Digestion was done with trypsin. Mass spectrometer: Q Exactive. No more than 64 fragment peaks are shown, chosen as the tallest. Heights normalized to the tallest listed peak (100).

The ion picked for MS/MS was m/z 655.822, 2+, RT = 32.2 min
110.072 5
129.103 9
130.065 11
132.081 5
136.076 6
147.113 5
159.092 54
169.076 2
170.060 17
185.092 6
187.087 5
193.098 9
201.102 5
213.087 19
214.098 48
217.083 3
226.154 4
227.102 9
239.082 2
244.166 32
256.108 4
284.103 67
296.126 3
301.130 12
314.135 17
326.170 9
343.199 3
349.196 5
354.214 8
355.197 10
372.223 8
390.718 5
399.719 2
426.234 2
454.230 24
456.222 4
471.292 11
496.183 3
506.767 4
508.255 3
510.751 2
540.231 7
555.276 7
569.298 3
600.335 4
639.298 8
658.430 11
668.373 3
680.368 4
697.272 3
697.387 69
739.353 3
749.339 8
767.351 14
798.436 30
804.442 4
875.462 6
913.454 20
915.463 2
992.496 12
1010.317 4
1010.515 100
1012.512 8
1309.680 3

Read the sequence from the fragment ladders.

The neutral mass of the precursor (m/z 655.822, 2+) is 1309.629 Da.

Stepping through the y ions from the C-terminus, beginning from water plus a proton (19.018):
y1 147.113: +128.095 = K
y2 244.166: +97.053 = P
y3 372.223: +128.057 = Q
y4 471.292: +99.069 = V
y5 600.335: +129.043 = E
y6 697.387: +97.052 = P
y7 798.436: +101.049 = T
y8 913.454: +115.018 = D
y9 1010.515: +97.061 = P
From the last y ion up to MH+: 300.12 = possibly H + Y, or N + W

Result: <300.12>PDTPEVQPK, incomplete where a mass is shown.

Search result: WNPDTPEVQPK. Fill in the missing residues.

- WN: calculated 300.122, observed 300.12
Peptide mass: 1309.630 Da (calculated).

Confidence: 99%
Identified fragments: 129.103 = y1-H2O, 147.113 = y1, 159.092 = imm. W, 185.092 = int. PD-CO, 213.087 = int. PD, 217.083 = int. DT, 226.154 = y2-H2O, 227.102 = int. PE, 244.166 = y2, 284.103 = b2-NH3, 296.126 = int. PDT-H2O, 301.130 = b2, 314.135 = int. PDT, 326.170 = int. PEV, 349.196 = y6 2+, 354.214 = y3-H2O, 355.197 = y3-NH3, 372.223 = y3, 390.718 = y7-H2O 2+, 399.719 = y7 2+, 454.230 = int. PEVQ, 471.292 = y4, 496.183 = b4-NH3, 540.231 = int. PDTPE, 600.335 = y5, 639.298 = int. PDTPEV, 680.368 = y6-NH3, 697.387 = y6, 798.436 = y7, 913.454 = y8, 992.496 = y9-H2O, 1010.515 = y9